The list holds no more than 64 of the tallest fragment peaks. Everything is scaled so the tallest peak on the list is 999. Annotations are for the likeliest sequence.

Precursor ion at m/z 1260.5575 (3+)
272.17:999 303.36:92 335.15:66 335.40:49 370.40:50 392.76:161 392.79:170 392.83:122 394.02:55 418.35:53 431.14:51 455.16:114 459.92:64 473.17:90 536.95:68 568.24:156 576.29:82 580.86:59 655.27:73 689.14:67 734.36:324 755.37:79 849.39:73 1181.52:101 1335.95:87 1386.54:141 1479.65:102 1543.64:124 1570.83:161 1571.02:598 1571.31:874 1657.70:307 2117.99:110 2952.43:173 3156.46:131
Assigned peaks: 335.15 y(2), 576.29 y(4), 734.36 y(6), 849.39 y(7)
Assignment: TTNFYNGPDEELLITDGENLGGTFNAM[Oxidation]DGTLQC[Carbamidomethyl]R (about even)
Measured neutral mass: 3778.651 Da

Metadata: Derived from Schistosoma mansoni. Conditions of this sample: material: esophageal fragment of adult worm; time: adult, 45 days after mouse infection. The digestion used trypsin. The instrument was Q Exactive HF.